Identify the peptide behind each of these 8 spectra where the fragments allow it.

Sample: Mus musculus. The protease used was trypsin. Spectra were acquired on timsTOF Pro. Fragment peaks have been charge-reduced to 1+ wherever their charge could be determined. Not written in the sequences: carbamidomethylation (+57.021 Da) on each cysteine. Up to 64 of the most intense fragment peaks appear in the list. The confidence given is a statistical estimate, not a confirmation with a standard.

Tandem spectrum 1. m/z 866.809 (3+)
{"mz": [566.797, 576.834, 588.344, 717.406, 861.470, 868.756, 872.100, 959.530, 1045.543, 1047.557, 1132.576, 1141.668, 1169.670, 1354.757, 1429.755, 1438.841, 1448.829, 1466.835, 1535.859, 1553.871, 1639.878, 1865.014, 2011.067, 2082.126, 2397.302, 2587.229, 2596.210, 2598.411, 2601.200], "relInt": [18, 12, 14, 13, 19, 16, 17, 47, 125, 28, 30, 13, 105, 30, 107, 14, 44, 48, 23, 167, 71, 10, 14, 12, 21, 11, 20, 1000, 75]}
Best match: SLPPHQK[+72.0211]VPLPSLSPTMQAGTIAR (prob. 0.40)
Neutral mass: 2597.405 Da
Annotated peaks: {"566.797": "y11²⁺", "588.344": "y6", "861.470": "y17-NH3²⁺", "959.530": "b8", "1045.543": "y10", "1132.576": "y11", "1141.668": "a10", "1169.670": "b10", "1429.755": "y14", "1438.841": "a13", "1448.829": "b13-H2O", "1466.835": "b13", "1535.859": "b14-H2O", "1553.871": "b14", "1639.878": "y16", "1865.014": "b17-H2O", "2011.067": "b18", "2082.126": "b19", "2598.411": "prec"}

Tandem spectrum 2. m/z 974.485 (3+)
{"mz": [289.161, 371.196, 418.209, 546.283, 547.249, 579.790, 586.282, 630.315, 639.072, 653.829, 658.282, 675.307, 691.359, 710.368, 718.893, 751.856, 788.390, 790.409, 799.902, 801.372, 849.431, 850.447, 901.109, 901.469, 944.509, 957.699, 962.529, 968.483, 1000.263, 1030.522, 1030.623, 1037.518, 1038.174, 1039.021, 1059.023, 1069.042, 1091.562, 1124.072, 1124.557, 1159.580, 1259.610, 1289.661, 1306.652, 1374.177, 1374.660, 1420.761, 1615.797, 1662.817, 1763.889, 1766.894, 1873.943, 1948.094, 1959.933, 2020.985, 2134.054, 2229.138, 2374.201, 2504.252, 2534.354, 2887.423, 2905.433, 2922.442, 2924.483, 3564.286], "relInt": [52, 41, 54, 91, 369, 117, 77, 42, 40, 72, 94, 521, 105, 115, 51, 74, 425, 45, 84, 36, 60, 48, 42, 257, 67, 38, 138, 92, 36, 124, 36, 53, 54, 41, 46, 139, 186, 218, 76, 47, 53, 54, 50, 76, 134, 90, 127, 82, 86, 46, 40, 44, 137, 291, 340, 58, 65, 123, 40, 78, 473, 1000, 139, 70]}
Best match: no reliable match
Neutral mass: 2920.433 Da

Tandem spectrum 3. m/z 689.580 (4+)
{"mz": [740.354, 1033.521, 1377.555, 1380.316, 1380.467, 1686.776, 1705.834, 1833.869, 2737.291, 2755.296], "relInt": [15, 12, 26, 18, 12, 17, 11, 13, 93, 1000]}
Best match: HSTK[+86.0368]AEVMVASHNEDTVHFTLCR (prob. 0.35)
Neutral mass: 2754.291 Da
Annotated peaks: {"740.354": "b6", "1033.521": "y8", "1686.776": "y14", "2755.296": "prec"}

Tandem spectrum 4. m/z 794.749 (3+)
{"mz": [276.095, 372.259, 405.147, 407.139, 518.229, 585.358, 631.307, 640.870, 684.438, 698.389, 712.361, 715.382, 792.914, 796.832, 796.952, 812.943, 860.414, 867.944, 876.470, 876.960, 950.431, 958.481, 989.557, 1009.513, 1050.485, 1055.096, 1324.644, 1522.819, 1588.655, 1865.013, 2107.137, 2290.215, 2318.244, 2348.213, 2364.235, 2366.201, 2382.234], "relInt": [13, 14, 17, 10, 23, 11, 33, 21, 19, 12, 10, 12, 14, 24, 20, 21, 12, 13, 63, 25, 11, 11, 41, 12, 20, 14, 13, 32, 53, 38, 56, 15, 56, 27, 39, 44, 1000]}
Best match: M[+15.9949]QELLQTQDFSK[+86.0368]FQALKPK (prob. 0.35)
Neutral mass: 2381.225 Da
Annotated peaks: {"372.259": "y3", "405.147": "b3", "518.229": "b4", "631.307": "b5", "684.438": "y6", "860.414": "b7", "867.944": "y14-NH3²⁺", "876.470": "y14²⁺", "989.557": "y16²⁺", "1522.819": "y12", "1865.013": "y15", "2107.137": "y17", "2382.234": "prec"}

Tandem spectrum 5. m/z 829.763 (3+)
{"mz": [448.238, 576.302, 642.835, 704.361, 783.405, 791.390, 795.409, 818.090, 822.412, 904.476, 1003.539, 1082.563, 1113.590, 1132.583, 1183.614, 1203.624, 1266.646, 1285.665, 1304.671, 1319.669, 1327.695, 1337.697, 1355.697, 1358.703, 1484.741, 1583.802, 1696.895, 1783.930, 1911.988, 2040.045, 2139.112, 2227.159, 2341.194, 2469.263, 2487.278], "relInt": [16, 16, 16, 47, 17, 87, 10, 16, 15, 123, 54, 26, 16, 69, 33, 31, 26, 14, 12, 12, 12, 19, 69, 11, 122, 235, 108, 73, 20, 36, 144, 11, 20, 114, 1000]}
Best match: HIDDK[+114.0429]VFLTTAEVISQQVSDK (prob. 0.90)
Theoretical neutral mass: 2486.2653 Da
Neutral mass: 2486.267 Da
Annotated peaks: {"448.238": "y4", "576.302": "y5", "642.835": "b10²⁺", "704.361": "y6", "783.405": "b13-H2O²⁺", "791.390": "y7", "822.412": "b6", "904.476": "y8", "1003.539": "y9", "1082.563": "b8", "1132.583": "y10", "1183.614": "b9", "1203.624": "y11", "1266.646": "b10-H2O", "1304.671": "y12", "1327.695": "a11", "1337.697": "b11-H2O", "1355.697": "b11", "1484.741": "b12", "1583.802": "b13", "1696.895": "b14", "1783.930": "b15", "1911.988": "b16", "2040.045": "b17", "2139.112": "b18", "2487.278": "prec"}

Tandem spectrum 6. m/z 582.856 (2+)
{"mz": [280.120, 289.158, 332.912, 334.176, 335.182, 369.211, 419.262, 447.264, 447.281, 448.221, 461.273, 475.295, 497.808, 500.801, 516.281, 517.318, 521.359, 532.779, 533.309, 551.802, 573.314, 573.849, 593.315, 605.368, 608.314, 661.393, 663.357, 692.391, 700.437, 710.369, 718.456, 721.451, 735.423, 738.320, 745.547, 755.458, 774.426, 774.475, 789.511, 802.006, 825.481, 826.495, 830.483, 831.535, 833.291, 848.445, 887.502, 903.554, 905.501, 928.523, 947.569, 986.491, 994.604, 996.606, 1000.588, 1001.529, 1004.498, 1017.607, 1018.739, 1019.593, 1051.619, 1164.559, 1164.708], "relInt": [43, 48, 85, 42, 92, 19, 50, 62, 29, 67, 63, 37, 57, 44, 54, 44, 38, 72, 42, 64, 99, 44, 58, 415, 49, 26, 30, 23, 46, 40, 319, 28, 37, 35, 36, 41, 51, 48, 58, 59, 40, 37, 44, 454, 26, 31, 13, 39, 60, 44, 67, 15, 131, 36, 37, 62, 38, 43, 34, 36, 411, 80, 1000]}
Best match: LGYLIK[+86.0368]MLK (prob. 0.90)
Theoretical neutral mass: 1163.6988 Da
Neutral mass: 1163.697 Da
Annotated peaks: {"334.176": "b3", "419.262": "a4", "447.264": "b4", "497.808": "y7²⁺", "500.801": "b8-H2O²⁺", "573.849": "prec-H2O²⁺", "605.368": "y4", "718.456": "y5", "774.475": "b6", "831.535": "y6", "887.502": "b7-H2O", "905.501": "b7", "994.604": "y7", "1000.588": "b8-H2O", "1051.619": "y8", "1164.708": "prec"}

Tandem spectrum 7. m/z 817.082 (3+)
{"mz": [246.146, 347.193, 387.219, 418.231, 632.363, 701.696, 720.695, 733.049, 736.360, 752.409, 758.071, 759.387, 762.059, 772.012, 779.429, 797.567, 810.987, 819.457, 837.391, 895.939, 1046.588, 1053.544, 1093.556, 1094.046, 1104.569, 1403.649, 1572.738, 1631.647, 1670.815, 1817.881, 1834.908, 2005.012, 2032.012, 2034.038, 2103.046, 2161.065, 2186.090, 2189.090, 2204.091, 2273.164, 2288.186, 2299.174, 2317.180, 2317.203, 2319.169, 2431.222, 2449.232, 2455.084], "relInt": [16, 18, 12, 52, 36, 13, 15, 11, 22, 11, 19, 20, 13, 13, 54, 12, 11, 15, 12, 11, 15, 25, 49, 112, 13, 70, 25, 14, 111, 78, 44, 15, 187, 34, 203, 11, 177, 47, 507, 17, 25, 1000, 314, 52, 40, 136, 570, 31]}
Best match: EGHPVTSEPSRPEPAVFK[+86.0368]ATLN (prob. 0.40)
Neutral mass: 2448.224 Da
Annotated peaks: {"246.146": "y2", "347.193": "y3", "418.231": "y4", "632.363": "y5", "779.429": "y6", "1046.588": "y9", "1093.556": "b20-H2O²⁺", "1094.046": "b20-NH3²⁺", "1403.649": "b13", "1670.815": "b16", "1817.881": "b17", "2032.012": "b18", "2103.046": "b19", "2186.090": "b20-H2O", "2204.091": "b20", "2299.174": "b21-H2O", "2317.180": "b21", "2449.232": "prec"}

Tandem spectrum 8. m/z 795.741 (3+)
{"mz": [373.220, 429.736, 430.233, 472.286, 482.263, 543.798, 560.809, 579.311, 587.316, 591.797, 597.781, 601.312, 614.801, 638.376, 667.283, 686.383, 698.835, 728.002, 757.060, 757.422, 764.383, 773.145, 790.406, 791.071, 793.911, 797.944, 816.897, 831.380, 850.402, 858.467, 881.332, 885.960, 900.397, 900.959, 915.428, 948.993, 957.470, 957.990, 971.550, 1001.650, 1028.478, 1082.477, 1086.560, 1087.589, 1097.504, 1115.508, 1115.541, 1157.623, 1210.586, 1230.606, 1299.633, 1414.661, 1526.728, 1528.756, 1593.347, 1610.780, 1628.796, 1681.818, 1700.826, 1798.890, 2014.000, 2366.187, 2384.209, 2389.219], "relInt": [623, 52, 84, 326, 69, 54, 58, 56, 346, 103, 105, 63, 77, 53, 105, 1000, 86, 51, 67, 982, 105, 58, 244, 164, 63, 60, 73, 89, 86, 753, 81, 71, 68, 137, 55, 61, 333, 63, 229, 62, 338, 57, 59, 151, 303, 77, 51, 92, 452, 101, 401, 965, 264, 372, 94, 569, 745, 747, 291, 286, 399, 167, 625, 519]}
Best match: DHTNAQFK[+86.0368]SLADLTAVDVPTR (prob. 0.90)
Theoretical neutral mass: 2384.1972 Da
Neutral mass: 2384.201 Da
Annotated peaks: {"373.220": "y3", "429.736": "y8²⁺", "472.286": "y4", "543.798": "y10²⁺", "579.311": "y11²⁺", "587.316": "y5", "614.801": "b10²⁺", "667.283": "b6", "686.383": "y6", "698.835": "b12-H2O²⁺", "757.422": "y7", "764.383": "b13²⁺", "850.402": "b15²⁺", "858.467": "y8", "957.470": "b17²⁺", "971.550": "y9", "1028.478": "b8", "1086.560": "y10", "1097.504": "b9-H2O", "1115.508": "b9", "1157.623": "y11", "1210.586": "b10-H2O", "1299.633": "b11", "1414.661": "b12", "1610.780": "b14-H2O", "1628.796": "b14", "1681.818": "b15-H2O", "1798.890": "b16"}